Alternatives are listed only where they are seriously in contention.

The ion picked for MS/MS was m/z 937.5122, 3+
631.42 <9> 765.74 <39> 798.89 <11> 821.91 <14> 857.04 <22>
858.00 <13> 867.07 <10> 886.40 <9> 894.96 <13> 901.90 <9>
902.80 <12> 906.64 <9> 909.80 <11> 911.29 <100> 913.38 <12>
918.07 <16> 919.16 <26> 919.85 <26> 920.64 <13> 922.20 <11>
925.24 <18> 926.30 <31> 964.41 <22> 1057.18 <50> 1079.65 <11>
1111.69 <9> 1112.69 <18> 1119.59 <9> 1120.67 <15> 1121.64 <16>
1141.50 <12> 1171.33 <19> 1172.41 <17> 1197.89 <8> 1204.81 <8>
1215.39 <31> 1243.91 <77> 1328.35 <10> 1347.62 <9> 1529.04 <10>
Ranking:
#1 GPGLGSTQGQTIALPAQ[Deamidated]GLIEFRDALAK - 25%
#2 GPGLGSTQGQTIALPAQGLIEFRDALAK as its M+1 isotope - 10%
Peak identities, taking the likeliest candidate: 765.74 (y14(2+)); 821.91 (y15(2+)); 886.40 (y26(3+)); 964.41 (y18(2+)); 1057.18 (y20(2+)); 1079.65 (b12-H2O); 1215.39 (y23(2+)); 1243.91 (y24(2+))

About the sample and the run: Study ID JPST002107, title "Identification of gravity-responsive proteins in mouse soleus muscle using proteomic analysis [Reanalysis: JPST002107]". The material is from Mus musculus. Proteins were cut into peptides with trypsin. Setup: LTQ Orbitrap Elite, CID. Expect fragment mass errors of up to 0.5 m/z.